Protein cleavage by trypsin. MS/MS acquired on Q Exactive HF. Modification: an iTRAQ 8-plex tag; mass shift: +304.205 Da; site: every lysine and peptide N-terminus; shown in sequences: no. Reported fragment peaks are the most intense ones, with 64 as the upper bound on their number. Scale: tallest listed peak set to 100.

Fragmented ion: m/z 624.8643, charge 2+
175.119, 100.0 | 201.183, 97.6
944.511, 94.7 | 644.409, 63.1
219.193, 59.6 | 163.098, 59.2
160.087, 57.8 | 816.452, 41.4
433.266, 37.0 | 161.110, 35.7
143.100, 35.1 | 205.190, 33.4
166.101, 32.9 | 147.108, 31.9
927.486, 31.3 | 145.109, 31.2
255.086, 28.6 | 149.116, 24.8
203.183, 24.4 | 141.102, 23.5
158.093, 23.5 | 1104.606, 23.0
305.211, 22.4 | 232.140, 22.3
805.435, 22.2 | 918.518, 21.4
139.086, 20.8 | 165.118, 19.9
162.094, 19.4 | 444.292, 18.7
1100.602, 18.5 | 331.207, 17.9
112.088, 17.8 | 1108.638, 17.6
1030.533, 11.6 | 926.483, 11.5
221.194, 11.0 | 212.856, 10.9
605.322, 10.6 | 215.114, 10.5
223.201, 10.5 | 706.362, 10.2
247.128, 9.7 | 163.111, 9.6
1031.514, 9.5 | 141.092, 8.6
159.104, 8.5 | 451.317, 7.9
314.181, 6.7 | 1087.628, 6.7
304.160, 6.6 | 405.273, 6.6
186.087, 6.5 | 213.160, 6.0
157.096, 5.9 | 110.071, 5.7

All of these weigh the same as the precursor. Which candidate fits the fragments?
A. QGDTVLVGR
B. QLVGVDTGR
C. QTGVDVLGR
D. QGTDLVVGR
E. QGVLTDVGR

Answer: A

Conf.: 0.99
Fragment ions: 112.088 imm. R-NH3 | 158.093 y1-NH3 | 175.119 y1 | 215.114 y2-NH3 | 232.140 y2 | 305.211 whole tag | 314.181 y3-NH3 | 331.207 y3 | 405.273 a1 | 433.266 b1 | 444.292 y4 | 605.322 b3 | 644.409 y6 | 706.362 b4 | 805.435 b5 | 816.452 y8 | 918.518 b6